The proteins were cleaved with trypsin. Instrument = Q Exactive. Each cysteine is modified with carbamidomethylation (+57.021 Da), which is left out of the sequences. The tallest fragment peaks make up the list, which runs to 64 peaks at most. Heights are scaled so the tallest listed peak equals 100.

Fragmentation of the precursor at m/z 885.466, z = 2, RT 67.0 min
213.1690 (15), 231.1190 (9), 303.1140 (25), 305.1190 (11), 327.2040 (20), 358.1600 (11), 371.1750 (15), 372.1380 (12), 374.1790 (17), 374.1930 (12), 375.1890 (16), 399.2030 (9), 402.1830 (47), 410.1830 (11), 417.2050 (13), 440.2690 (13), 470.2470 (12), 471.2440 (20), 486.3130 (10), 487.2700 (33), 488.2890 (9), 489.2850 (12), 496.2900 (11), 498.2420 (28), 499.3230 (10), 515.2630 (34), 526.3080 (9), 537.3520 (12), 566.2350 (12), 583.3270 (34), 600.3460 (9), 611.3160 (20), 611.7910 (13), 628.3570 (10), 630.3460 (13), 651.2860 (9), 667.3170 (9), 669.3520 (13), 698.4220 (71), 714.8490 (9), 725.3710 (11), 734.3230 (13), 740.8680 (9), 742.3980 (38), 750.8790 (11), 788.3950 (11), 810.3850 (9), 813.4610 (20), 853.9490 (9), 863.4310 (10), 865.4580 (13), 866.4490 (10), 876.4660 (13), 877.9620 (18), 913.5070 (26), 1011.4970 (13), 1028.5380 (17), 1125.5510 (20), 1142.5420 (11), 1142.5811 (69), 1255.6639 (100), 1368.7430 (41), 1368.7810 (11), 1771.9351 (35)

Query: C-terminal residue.
R, arginine.

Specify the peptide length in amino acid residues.
It has 16 residues.

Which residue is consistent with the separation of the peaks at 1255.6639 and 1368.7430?
The interval measures 113.0791 and matches leucine or isoleucine (L/I), residue mass 113.0841.

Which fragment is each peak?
[(488.29, "y4"), (698.42, "y6"), (913.51, "y8"), (1028.54, "y9"), (1142.58, "y10"), (1255.66, "y11"), (1368.74, "y12"), (303.11, "b3"), (402.18, "b4"), (515.26, "b5"), (628.36, "b6"), (742.40, "b7"), (1011.50, "y9-NH3"), (1125.55, "y10-NH3"), (498.24, "b5-NH3"), (611.32, "b6-NH3"), (725.37, "b7-NH3"), (487.27, "a5"), (876.47, "p-H2O++"), (327.20, "int NVL")]

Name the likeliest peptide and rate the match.
#1 GMNVLLNDTNPLALER [0.99]